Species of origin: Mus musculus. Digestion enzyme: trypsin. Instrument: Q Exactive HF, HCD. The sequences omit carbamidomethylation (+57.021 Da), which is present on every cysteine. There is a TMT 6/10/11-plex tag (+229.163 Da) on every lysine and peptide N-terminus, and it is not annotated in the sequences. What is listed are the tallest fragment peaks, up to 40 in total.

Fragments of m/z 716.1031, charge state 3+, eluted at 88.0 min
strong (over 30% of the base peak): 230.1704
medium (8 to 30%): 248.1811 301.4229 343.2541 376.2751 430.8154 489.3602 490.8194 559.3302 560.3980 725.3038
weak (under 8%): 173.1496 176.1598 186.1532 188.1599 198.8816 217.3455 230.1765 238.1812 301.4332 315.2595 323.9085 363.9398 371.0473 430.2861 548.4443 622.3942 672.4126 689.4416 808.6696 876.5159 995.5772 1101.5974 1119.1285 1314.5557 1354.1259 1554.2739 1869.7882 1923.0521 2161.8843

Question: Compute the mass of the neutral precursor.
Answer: Evaluating 3 × (m/z − 1.00728) gives 2145.287 Da.

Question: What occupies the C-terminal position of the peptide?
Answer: Lysine (K).

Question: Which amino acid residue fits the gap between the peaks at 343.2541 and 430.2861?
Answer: They sit 87.0320 apart, and that matches serine (S) (residue mass 87.0320).

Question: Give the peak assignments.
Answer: 376.28: y1, 489.36: y2, 560.40: y3, 689.44: y4, 343.25: b1, 430.29: b2, 559.33: b3, 672.41: b4, 315.26: a1, 230.17: intact tag

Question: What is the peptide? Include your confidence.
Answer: LSELNQKWEALK (confident, 99%)

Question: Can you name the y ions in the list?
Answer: y1, y2, y3 and y4.

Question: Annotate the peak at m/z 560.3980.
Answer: m/z 560.3980 is identified as y3, representing the last 3 residues (ALK), charge 1+.